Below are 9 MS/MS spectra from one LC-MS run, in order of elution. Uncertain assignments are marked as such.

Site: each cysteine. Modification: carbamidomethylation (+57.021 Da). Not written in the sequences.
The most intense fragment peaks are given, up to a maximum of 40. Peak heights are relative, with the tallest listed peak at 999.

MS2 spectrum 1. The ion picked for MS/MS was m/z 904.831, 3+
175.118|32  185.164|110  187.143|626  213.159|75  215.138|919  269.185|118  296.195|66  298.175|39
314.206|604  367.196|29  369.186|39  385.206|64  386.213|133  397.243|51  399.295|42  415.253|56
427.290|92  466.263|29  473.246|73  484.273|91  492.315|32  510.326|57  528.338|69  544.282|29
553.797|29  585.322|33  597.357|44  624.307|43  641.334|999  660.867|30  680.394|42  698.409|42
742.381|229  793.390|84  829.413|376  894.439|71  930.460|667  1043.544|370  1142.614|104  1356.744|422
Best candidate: [+43.0058]-IDMLQAEVTALKTLVITSTPASPNR
Reliability: good
PTMs: carbamylation on the N-terminus
Explained intensity: 79%
Peak assignments: y1 175.118, int. LV-CO 185.164, int. TL-CO 187.143, int. LV 213.159, int. TL 215.138, int. TLV-H2O 296.195, int. TLV 314.206, y3-NH3 369.186, y3 386.213, int. TLVI 427.290, y4 473.246, y5 544.282, y6-NH3 624.307, y6 641.334, y7 742.381, y8 829.413, y9 930.460, y10 1043.544, y11 1142.614

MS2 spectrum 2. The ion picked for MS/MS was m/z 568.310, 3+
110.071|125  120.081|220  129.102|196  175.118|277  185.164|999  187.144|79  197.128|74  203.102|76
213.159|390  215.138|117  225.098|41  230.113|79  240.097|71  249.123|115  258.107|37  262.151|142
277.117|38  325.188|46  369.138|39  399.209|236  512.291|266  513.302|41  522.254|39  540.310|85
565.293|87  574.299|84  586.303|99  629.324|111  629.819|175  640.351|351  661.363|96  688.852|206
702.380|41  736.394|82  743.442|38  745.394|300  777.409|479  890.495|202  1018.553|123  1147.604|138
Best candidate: LVLTQEQLHQLHSR at M+1
Reliability: good
PTMs: none
Explained intensity: 80%
Peak assignments: imm H 110.071, y1 175.118, a2 185.164, int. LT-CO 187.144, int. LT-H2O 197.128, b2 213.159, int. LT 215.138, int. HS 225.098, int. TQ 230.113, int. QE-H2O 240.097, int. QE 258.107, y2 262.151, y3 399.209, y4 512.291, y9-H2O++ 565.293, y9++ 574.299, y10-H2O++ 629.324, y10-NH3++ 629.819, y5 640.351, y11++ 688.852, y12-H2O++ 736.394, y12++ 745.394, y6 777.409, y7 890.495, y8 1018.553

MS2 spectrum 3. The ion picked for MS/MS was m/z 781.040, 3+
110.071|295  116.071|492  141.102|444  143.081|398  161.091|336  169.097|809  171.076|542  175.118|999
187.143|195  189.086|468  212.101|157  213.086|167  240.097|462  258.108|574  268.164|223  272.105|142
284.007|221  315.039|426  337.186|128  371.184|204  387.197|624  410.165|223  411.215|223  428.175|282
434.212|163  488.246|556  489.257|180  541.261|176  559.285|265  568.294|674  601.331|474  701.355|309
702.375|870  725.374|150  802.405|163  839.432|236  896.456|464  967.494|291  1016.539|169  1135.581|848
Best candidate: [+42.0106]-STSSTLCPAVCPAAGHTLTPDR
Reliability: good
PTMs: acetylation on the N-terminus
Explained intensity: 69%
Peak assignments: imm H 110.071, int. PA-CO 141.102, int. AA 143.081, int. TS-CO 161.091, int. PA 169.097, int. TS-H2O 171.076, y1 175.118, int. TS 189.086, b2-H2O 213.086, int. PAV 268.164, y3 387.197, y7-H2O++ 411.215, int. PAAGH 434.212, y4 488.246, y11-H2O++ 559.285, y11++ 568.294, y5 601.331, y6 702.375, y7 839.432, y8 896.456, y9 967.494, y11 1135.581

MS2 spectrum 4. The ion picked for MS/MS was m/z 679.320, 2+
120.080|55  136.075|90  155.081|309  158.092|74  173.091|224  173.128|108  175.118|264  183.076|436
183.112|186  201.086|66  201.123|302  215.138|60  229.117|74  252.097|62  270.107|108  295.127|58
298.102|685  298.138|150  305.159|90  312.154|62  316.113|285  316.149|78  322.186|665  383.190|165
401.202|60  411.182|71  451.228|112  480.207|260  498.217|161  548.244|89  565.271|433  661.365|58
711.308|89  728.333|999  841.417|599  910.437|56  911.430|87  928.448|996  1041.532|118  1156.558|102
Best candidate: EADLSLYNEFR at M+1
Reliability: good
PTMs: none
Explained intensity: 87%
Peak assignments: imm F 120.080, imm Y 136.075, y1-NH3 158.092, a2 173.091, int. LS-CO 173.128, y1 175.118, b2-H2O 183.076, int. LS-H2O 183.112, b2 201.086, int. LS 201.123, int. DL 229.117, b3-H2O 298.102, int. DLS-H2O 298.138, y2-NH3 305.159, b3 316.113, int. DLS 316.149, y2 322.186, b4-H2O 411.182, y3 451.228, b5-H2O 498.217, y4-NH3 548.244, y4 565.271, y5-NH3 711.308, y5 728.333, y6 841.417, y7-H2O 910.437, y7-NH3 911.430, y7 928.448, y8 1041.532, y9 1156.558

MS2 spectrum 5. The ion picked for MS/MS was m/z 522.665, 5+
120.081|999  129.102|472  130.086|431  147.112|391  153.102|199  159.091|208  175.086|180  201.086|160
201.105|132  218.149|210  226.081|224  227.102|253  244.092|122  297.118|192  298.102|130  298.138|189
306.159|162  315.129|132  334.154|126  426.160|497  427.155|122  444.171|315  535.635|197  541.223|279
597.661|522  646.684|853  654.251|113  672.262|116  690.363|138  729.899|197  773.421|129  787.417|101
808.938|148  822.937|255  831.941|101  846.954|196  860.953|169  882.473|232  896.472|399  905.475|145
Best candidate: QDAEPMFWEIMRLRKEMSLAK
Reliability: good
PTMs: none
Explained intensity: 73%
Peak assignments: imm F 120.081, y1-H2O 129.102, y1-NH3 130.086, y1 147.112, imm W 159.091, int. AE 201.086, y2 218.149, b2-H2O 226.081, int. EP 227.102, b2 244.092, b3-H2O 297.118, b3-NH3 298.102, int. AEP 298.138, int. FW-CO 306.159, b3 315.129, int. FW 334.154, b4-H2O 426.160, b4 444.171, y13+++ 535.635, b5 541.223, y14+++ 597.661, y15+++ 646.684, b6-H2O 654.251, b6 672.262, y16+++ 690.363

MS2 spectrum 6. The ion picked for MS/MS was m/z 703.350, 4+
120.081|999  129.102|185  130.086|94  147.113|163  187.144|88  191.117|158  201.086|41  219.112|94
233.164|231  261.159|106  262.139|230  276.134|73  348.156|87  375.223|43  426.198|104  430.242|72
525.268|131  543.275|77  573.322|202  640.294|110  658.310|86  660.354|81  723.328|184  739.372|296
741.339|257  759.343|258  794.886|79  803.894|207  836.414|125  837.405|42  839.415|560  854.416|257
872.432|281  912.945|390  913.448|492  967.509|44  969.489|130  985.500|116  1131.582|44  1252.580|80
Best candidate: EGKEVDTILFAEFQAWRESPTLDK at M+1
Reliability: good
PTMs: none
Explained intensity: 89%
Peak assignments: imm F 120.081, y1-H2O 129.102, y1-NH3 130.086, y1 147.113, int. FA-CO 191.117, int. AE 201.086, int. FA 219.112, int. LF-CO 233.164, int. LF 261.159, y2 262.139, int. FQ 276.134, int. FAE 348.156, y3 375.223, b4-H2O 426.198, b5-H2O 525.268, b5 543.275, y5 573.322, b6-H2O 640.294, y6 660.354, y12++ 739.372, b7-H2O 741.339, b7 759.343, y13-H2O++ 794.886, y13++ 803.894, y14++ 839.415, b8-H2O 854.416, b8 872.432, y15++ 912.945, y15++ M+1 913.448, b9-H2O 967.509, y16++ 969.489, y9 1131.582

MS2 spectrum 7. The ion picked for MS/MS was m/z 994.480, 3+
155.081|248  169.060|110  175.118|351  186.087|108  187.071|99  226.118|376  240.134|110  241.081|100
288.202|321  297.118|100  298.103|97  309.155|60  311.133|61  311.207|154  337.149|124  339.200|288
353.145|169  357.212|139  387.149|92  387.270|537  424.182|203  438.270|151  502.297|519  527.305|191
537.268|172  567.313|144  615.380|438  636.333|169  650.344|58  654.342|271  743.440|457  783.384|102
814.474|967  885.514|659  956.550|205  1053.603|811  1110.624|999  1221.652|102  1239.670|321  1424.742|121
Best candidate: ESPGALVETSAGEEAQ[+0.9840]GQEGPAAAQLDVLR
Reliability: fair
Close rivals: ESPGALVETSAGEEAQGQEGPAAAQLDVLR at M+1 - speculative
Peak assignments, assuming the first: int. PG 155.081, int. GE-H2O 169.060, y1 175.118, int. GQ 186.087, int. GE 187.071, int. PGA 226.118, int. PAA 240.134, y2 288.202, int. PGAL 339.200, b4-H2O 353.145, int. AGEE 387.149, y3 387.270, b5-H2O 424.182, int. PGALV 438.270, y4 502.297, y10++ 527.305, b6-H2O 537.268, int. PGALVE 567.313, y5 615.380, b7-H2O 636.333, b7 654.342, y6 743.440, b8 783.384, y7 814.474, y8 885.514, y9 956.550, y10 1053.603, y11 1110.624, y12-H2O 1221.652, y12 1239.670, y14 1424.742

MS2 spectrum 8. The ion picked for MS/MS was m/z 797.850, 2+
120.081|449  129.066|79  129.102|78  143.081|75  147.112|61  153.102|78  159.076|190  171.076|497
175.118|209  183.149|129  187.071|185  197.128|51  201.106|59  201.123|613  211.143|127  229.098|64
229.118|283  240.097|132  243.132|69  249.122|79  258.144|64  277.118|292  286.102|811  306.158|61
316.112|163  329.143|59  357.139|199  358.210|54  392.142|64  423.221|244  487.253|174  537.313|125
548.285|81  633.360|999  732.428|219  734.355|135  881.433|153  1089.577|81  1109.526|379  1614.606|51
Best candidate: [+42.0106]-QDAEPMFWEIMR
Reliability: firm
PTMs: acetylation on the N-terminus
Explained intensity: 40%
Peak assignments: imm F 120.081, a1 143.081, b1 171.076, y1 175.118, b2 286.102, y2 306.158, int. DAE 316.112, a3 329.143, b3 357.139, y4 548.285, y6 881.433, y8 1109.526

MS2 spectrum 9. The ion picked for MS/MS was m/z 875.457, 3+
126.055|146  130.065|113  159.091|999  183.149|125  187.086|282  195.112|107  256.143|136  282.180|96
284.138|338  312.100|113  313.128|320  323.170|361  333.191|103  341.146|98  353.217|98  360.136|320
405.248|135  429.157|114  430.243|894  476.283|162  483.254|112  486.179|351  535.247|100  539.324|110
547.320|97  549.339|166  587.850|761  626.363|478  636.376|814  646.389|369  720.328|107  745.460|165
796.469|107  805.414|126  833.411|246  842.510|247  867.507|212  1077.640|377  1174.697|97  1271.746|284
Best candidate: [+43.0058]-M[+15.9949]WSGPPQPDQGLPPPLAAVPVPWK
Reliability: good
PTMs: carbamylation on the N-terminus and oxidation on M1
Explained intensity: 72%
Peak assignments: imm W 159.091, int. PP 195.112, int. PW-CO 256.143, int. PLA 282.180, int. PW 284.138, b2-CH4SO 313.128, int. PPQ 323.170, y2 333.191, int. QPD 341.146, int. PLAA 353.217, int. LPPP 405.248, y3 430.243, int. PPPLA 476.283, int. PPQPD 535.247, y10++ 539.324, int. PPPLAA 547.320, int. PPLAAV 549.339, y11++ 587.850, y5 626.363, y12++ 636.376, y7 796.469, y8 867.507, y10 1077.640, y11 1174.697, y12 1271.746

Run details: Sample origin: Homo sapiens. For digestion, trypsin was used. Fragmentation technique: HCD.